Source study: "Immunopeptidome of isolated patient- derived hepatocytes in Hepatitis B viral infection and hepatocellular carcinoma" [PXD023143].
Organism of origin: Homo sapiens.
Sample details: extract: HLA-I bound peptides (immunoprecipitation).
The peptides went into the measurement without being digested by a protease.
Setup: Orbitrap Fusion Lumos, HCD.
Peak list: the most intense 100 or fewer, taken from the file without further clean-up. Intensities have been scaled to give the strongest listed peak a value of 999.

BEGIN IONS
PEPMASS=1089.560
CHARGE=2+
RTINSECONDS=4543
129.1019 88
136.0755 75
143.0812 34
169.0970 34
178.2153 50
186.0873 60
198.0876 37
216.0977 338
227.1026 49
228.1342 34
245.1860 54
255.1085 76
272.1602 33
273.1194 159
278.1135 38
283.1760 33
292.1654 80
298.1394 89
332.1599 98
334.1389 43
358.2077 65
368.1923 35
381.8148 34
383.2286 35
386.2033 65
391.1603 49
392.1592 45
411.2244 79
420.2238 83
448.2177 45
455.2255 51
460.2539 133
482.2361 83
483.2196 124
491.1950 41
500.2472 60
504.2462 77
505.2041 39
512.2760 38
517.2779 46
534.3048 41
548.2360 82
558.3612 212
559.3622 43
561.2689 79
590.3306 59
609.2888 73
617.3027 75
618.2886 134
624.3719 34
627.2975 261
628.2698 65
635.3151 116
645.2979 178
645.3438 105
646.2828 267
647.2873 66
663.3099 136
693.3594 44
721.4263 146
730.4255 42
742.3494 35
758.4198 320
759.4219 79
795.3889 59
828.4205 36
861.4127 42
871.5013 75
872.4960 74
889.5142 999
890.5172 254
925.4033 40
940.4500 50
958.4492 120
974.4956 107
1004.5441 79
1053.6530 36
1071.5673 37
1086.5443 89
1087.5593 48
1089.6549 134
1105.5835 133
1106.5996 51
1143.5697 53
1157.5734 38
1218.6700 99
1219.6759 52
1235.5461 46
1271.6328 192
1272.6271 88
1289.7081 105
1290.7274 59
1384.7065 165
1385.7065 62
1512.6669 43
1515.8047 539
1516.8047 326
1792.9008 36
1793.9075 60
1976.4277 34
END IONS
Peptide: NTGLGGYPEAITDPAYKGQIL [99%]
Theoretical neutral mass: 2177.1004 Da | Intensity explained: 62% | Bonds covered: 13 of 20 | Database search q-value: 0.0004 | Protein's organism: Homo sapiens | Precursor neutral mass: 2177.105 Da | Order taken from the database: N1-T2, P8-E9, P14-A15, K17-Q19
Marked peaks:
136.0755: immonium Y
169.0970: PA internal
186.0873: GQ internal
198.0876: b2-H2O
216.0977: b2
227.1026: PE internal
228.1342: GLG internal
245.1860: y2
255.1085: b3-H2O
272.1602: TGL internal
273.1194: b3
278.1135: GGY internal
292.1654: YK internal
298.1394: PEA internal
332.1599: PAY internal
358.2077: a4
368.1923: b4-H2O
386.2033: b4
411.2244: PEAI internal
420.2238: AYKG internal
460.2539: PAYK internal
482.2361: b6-H2O
483.2196: b6-NH3
500.2472: b6
517.2779: PAYKG internal
558.3612: y5
559.3622: y5 M+1
627.2975: PEAITD internal
635.3151: a7
645.2979: b7-H2O
646.2828: b7-NH3
647.2873: b7-NH3 M+1
663.3099: b7
721.4263: y6
742.3494: b8-H2O
889.5142: y8
890.5172: y8 M+1
1004.5441: y9
1105.5835: y10
1218.6700: y11
1219.6759: y11 M+1
1289.7081: y12
1515.8047: y14
1516.8047: y14 M+1
1792.9008: y17
1793.9075: y17 M+1